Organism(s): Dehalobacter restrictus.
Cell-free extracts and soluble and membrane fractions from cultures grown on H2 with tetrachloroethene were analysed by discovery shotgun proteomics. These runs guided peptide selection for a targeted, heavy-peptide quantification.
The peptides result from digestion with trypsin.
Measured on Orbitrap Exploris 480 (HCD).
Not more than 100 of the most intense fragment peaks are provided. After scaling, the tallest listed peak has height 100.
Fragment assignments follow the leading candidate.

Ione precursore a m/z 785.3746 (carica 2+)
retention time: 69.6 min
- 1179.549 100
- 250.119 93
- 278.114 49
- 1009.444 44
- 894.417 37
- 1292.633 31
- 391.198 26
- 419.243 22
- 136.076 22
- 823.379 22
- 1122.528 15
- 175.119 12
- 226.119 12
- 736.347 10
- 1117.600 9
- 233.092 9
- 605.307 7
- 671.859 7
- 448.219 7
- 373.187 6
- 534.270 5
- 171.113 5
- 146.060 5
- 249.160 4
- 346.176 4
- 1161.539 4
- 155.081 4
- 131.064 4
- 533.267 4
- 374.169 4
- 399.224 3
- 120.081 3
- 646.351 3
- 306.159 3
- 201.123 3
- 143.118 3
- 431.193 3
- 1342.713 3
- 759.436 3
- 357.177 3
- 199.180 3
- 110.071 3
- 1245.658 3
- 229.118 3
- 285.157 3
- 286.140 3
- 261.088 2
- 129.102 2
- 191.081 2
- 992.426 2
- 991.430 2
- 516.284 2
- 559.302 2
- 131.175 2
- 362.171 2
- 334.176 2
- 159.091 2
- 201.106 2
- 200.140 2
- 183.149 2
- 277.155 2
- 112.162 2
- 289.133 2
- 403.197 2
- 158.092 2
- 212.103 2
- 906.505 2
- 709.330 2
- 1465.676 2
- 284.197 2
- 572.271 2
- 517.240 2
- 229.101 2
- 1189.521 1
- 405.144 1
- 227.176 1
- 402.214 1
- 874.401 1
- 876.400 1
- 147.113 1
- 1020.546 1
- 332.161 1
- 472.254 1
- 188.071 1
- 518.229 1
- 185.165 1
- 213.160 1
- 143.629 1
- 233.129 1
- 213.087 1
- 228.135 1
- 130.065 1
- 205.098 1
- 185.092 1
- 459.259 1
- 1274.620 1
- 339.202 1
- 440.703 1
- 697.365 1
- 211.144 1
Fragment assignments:
ion	m/z
y1 +R	175.119
y2 +M	306.159
y3 +L	419.243
y4 +D	534.270
y5 +A	605.307
y6 +M	736.347
y7 +S	823.379
y8 +A	894.417
y9 +D	1009.444
y10 +L	1122.528
y11 +G	1179.549
y12 +I	1292.633
b2 +NY	278.114
b3 +I	391.198
b4 +G	448.219
y1-NH3	158.092
y2-NH3	289.133
y3-NH3	402.214
y4-NH3	517.240
y8-H2O	876.400
y9-H2O	991.430
y9-NH3	992.426
y11-H2O	1161.539
y12-H2O	1274.620
b2-NH3	261.088
b3-H2O	373.187
b3-NH3	374.169
b4-NH3	431.193
a2	250.119
IG-CO internal	143.118
IG internal	171.113
LD-CO internal	201.123
LD internal	229.118
YI-CO internal	249.160
YI internal	277.155
IGL internal	284.197
GLD internal	286.140
YIG internal	334.176
GLDA internal	357.177
IGLD internal	399.224
DASM internal	405.144
imm Y	136.076
Call: NYIGLDASMADLMR, 99%
Modifications: none | Chemical formula: C66H108N18O22S2 | Calculated mass: 1568.7327 Da | Precursor mass error: +1.2 ppm | Protein's organism: Dehalobacter restrictus | Observed mass: 1568.735 Da